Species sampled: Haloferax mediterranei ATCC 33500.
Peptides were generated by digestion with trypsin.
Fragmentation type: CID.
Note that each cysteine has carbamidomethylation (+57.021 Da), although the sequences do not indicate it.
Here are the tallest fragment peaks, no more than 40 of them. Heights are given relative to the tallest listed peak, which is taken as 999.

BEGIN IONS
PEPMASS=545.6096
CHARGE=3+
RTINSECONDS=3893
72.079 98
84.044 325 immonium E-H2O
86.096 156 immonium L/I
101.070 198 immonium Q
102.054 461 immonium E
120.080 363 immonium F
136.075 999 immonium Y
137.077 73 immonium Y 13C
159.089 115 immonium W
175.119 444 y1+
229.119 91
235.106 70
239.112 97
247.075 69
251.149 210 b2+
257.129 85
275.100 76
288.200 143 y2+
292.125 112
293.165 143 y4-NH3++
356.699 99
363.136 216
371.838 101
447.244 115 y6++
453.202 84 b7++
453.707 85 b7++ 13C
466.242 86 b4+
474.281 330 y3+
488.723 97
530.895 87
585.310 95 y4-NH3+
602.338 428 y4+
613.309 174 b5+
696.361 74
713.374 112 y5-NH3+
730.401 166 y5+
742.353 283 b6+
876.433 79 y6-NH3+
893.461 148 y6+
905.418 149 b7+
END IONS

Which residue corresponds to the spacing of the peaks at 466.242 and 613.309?
The peaks are 147.067 apart, matching phenylalanine (F) with residue mass 147.068.

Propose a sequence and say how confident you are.
LHSQFEYQQWIR
Chance of being right: 99%